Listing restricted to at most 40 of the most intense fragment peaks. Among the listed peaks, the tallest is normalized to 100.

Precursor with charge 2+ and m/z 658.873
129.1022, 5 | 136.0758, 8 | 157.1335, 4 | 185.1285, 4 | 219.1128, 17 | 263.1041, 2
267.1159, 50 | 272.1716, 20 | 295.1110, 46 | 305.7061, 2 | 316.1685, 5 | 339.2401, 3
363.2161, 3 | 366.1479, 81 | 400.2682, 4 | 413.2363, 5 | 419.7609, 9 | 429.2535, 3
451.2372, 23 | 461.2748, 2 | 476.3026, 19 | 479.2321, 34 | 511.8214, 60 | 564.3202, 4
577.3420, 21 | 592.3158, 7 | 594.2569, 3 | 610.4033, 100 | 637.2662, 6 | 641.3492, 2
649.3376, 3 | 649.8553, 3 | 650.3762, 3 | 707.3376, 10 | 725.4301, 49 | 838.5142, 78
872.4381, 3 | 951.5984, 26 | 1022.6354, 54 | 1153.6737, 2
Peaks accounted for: [(272.1716, "y2"), (400.2682, "y3"), (610.4033, "y5"), (305.7061, "y5^2+"), (725.4301, "y6"), (363.2161, "y6^2+"), (838.5142, "y7"), (419.7609, "y7^2+"), (951.5984, "y8"), (476.3026, "y8^2+"), (1022.6354, "y9"), (511.8214, "y9^2+"), (1153.6737, "y10"), (577.3420, "y10^2+"), (295.1110, "b2"), (366.1479, "b3"), (479.2321, "b4"), (592.3158, "b5"), (707.3376, "b6"), (267.1159, "a2"), (451.2372, "a4"), (564.3202, "a5"), (157.1335, "internal-AI-CO"), (185.1285, "internal-AI"), (316.1685, "internal-MAI"), (339.2401, "internal-PLK"), (413.2363, "internal-AIID"), (429.2535, "internal-MAII"), (136.0758, "Y immonium")]
Likeliest peptide: YMAIIDPLKPR
Reliability: very high
Not ruled out: none
Chemical formula: C61H101N15O15S; Monoisotopic mass: 1315.7322 Da; Intensity explained: 94%; Bond coverage: 8 of 10; Observed mass: 1315.731 Da; Order not fixed by the main ion series: P7-L8, P10-R11

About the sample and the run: Method used for fragmentation: HCD. Origin: chemical peptide synthesis.